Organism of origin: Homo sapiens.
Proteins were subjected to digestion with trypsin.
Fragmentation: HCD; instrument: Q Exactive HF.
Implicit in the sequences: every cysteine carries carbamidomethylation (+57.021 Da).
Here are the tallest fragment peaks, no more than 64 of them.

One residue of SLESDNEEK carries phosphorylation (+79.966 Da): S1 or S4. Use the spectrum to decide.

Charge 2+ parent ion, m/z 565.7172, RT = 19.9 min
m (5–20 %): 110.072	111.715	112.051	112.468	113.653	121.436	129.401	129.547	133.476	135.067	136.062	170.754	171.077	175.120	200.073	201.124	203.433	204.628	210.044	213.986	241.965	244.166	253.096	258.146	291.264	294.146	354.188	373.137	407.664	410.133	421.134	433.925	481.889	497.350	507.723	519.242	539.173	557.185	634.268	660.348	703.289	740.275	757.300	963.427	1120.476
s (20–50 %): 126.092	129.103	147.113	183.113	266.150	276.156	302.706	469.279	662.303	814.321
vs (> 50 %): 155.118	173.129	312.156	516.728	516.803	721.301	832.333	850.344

Looking at y6 at 721.301, y7 at 850.344 and y8 at 963.427, the match is with S1, not with S4. S[Phospho]LESDNEEK, with S1 as the site.

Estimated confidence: 0.99
Fragment ions:
129.10: y1-H2O
147.11: y1
183.11: b2-H3PO4
253.10: a2
258.15: y2-H2O
276.16: y2
312.16: b3-H3PO4
373.14: int. NEE
410.13: b3
516.73: prec-H3PO4^2+
519.24: y4
634.27: y5
703.29: y6-H2O
721.30: y6
757.30: b7-H3PO4
832.33: y7-H2O
850.34: y7
963.43: y8